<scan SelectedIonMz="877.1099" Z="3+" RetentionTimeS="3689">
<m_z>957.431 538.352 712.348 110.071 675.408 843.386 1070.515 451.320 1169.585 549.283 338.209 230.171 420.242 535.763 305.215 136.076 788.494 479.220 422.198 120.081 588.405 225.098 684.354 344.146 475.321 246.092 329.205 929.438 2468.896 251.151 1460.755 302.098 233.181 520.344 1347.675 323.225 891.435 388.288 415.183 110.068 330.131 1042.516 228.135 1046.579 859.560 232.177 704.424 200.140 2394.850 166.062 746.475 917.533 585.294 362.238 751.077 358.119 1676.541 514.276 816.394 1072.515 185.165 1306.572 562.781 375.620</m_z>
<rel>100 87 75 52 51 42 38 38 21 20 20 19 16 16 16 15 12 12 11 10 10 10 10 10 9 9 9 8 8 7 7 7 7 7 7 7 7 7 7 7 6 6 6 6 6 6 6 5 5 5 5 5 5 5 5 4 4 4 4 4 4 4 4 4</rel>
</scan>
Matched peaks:
ion	m/z
y1 +K(+304.21)	451.32
y2 +S	538.35
y3 +H	675.41
y3(2+)	338.21
y4 +I	788.49
y5 +E	917.53
y6 +E	1046.58
y9 +DDA	1347.68
y10 +L	1460.76
b1 +(+304.21)-D	420.24
b2 +E	549.28
b3 +Y	712.35
b4 +M	843.39
b5 +N	957.43
b6 +L	1070.52
b7 +V	1169.59
y2-H2O	520.34
y3-H2O(2+)	329.21
a3	684.35
a5	929.44
a6	1042.52
internal NL-CO	200.14
internal HS	225.10
internal NL	228.14
internal MN	246.09
internal IH	251.15
internal DDA	302.10
internal AEE	330.13
internal LDD	344.15
internal LDDA	415.18
imm H	110.07
imm Y	136.08
cleaved tag	305.22
Assignment: (+304.21)-DEYMNLVLDDAEEIHSK(+304.21) - confident, 99%
Modified residues: a TMTpro tag on the N-terminus and a TMTpro tag on K17
Molecular formula: C102[13C]14H183N23[15N]4O39S
Share of listed intensity explained: 78%
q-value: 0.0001
Taxon: Homo sapiens
Neutral mass: 2628.308 Da
Residues the ladder does not order: D9-A11

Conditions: Derived from Homo sapiens. Recorded for this sample: strain: LNCaP; material: nuclear lysate. Digestion was done with trypsin. Mass spectrometer Orbitrap Exploris 480, fragmentation HCD.